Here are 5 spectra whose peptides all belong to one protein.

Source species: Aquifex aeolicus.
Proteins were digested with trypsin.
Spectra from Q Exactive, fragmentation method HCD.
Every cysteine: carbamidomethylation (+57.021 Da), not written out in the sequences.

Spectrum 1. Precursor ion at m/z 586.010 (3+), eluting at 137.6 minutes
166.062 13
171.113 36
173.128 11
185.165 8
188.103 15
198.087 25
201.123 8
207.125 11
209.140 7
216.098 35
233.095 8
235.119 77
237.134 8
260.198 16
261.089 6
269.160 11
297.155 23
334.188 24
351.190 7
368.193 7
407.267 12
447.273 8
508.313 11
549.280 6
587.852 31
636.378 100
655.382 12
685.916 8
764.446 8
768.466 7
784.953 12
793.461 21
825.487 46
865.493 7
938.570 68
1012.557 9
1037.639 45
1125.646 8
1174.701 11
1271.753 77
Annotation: 260.198 [y2], 407.267 [y3], 508.313 [y4], 655.382 [y5], 768.466 [y6], 825.487 [y7], 938.570 [y8], 1037.639 [y9], 1174.701 [y10], 587.852 [y10 2+], 1271.753 [y11], 636.378 [y11 2+], 685.916 [y12 2+], 793.461 [y14 2+], 171.113 [b2], 784.953 [y14-NH3 2+], 368.193 [b4-H2O], 351.190 [b7-H2O 2+], 173.128 [internal TV-CO], 188.103 [internal NT-CO], 198.087 [internal NT-H2O], 201.123 [internal TV], 207.125 [internal PH-CO], 209.140 [internal HV-CO], 216.098 [internal NT], 235.119 [internal PH], 237.134 [internal HV], 334.188 [internal VPH], 447.273 [internal PHVI]
Best match: GINTVPHVIGLFTFLK
Chance of being right: 0.99
Also possible: n/a

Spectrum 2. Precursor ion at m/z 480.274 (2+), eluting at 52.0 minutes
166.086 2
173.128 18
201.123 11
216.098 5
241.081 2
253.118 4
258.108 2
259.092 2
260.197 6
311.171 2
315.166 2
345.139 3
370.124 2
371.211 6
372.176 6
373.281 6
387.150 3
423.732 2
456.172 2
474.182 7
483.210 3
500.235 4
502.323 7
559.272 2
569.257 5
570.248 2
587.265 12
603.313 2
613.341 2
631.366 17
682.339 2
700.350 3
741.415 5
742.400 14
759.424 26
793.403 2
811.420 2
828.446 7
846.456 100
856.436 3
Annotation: 260.197 [y2], 373.281 [y3], 502.323 [y4], 631.366 [y5], 759.424 [y6], 846.456 [y7], 423.732 [y7 2+], 201.123 [b2], 587.265 [b5], 700.350 [b6], 741.415 [y6-H2O], 742.400 [y6-NH3], 371.211 [y6-H2O 2+], 828.446 [y7-H2O], 311.171 [b3-H2O], 569.257 [b5-H2O], 682.339 [b6-H2O], 173.128 [a2], 559.272 [a5], 216.098 [internal SQ], 241.081 [internal EE-H2O], 258.108 [internal QE], 259.092 [internal EE], 345.139 [internal SQE], 372.176 [internal EEL], 387.150 [internal QEE], 474.182 [internal SQEE], 500.235 [internal QEEL]
Best match: ISQEELIK
Chance of being right: 0.99
Also possible: n/a

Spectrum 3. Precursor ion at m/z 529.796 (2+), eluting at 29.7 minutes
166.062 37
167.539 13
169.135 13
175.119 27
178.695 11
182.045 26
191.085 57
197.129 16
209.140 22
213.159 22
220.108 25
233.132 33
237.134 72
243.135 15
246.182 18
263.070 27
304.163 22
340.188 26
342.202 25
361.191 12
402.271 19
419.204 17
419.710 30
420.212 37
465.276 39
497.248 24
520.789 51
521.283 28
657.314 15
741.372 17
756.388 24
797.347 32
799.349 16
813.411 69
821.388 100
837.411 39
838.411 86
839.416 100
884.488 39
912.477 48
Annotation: 246.182 [y2], 402.271 [y4], 465.276 [y8 2+], 243.135 [b2], 657.314 [b5], 756.388 [b6], 813.411 [b7], 912.477 [b8], 884.488 [a8], 520.789 [parent-H2O 2+], 521.283 [parent-NH3 2+]
Best match: ELREEVGVK
Chance of being right: 0.99
Also possible: n/a

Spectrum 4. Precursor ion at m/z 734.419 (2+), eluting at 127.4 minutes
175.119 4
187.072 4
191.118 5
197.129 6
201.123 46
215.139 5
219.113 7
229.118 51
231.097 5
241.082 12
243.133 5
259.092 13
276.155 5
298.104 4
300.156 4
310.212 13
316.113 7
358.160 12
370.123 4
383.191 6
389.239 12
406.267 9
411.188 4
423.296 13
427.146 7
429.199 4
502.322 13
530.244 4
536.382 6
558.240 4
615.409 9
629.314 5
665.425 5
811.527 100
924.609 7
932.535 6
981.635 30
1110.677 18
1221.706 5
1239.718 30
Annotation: 276.155 [y2], 389.239 [y3], 502.322 [y4], 615.409 [y5], 811.527 [y7], 406.267 [y7 2+], 924.609 [y8], 981.635 [y9], 1110.677 [y10], 1239.718 [y11], 229.118 [b2], 358.160 [b3], 1221.706 [y11-H2O], 201.123 [a2], 187.072 [internal EG], 197.129 [internal PV], 215.139 [internal LE-CO], 231.097 [internal EE-CO], 241.082 [internal EE-H2O], 243.133 [internal LE], 259.092 [internal EE], 298.104 [internal EEG-H2O], 300.156 [internal EGL], 310.212 [internal LPV], 316.113 [internal EEG], 423.296 [internal LPVI], 429.199 [internal EEGL], 536.382 [internal PVIIL], 665.425 [internal PVIILE]
Best match: VEEEGLPVIILEK
Chance of being right: 0.99
Also possible: n/a

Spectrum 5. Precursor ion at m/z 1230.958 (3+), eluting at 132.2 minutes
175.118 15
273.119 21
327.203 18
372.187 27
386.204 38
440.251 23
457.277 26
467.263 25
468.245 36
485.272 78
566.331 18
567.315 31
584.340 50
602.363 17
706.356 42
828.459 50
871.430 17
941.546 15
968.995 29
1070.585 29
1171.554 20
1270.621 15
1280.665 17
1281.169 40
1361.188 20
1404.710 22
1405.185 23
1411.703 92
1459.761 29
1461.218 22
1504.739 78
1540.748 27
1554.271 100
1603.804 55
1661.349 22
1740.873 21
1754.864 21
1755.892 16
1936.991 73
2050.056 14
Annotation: 175.118 [y1], 602.363 [y5], 828.459 [y7], 941.546 [y8], 1070.585 [y9], 1411.703 [y12], 706.356 [y12 2+], 1540.748 [y13], 1740.873 [y15], 1936.991 [y17], 968.995 [y17 2+], 2050.056 [y18], 1280.665 [y22 2+], 1461.218 [y25 2+], 1554.271 [y27 2+], 1603.804 [y28 2+], 372.187 [b4], 485.272 [b5], 584.340 [b6], 1504.739 [b14], 467.263 [b5-H2O], 468.245 [b5-NH3], 566.331 [b6-H2O], 567.315 [b6-NH3], 457.277 [a5], 273.119 [internal SAN], 327.203 [internal NLV], 386.204 [internal SANL], 1281.169 [y22 2+ isotope]
Best match: VSANLVVSNSCPLYHLPVTVEPEDELPEGLKER
Chance of being right: 0.99
Also possible: n/a

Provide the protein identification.
5-methyltetrahydropteroyltriglutamate--homocysteine methyltransferase (metE, O67606).

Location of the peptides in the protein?
ISQEELIK (30-37), GINTVPHVIGLFTFLK (141-156), VEEEGLPVIILEK (164-176), VSANLVVSNSCPLYHLPVTVEPEDELPEGLKER (318-350), ELREEVGVK (752-760).

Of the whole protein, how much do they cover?
79 out of 761 residues (10%).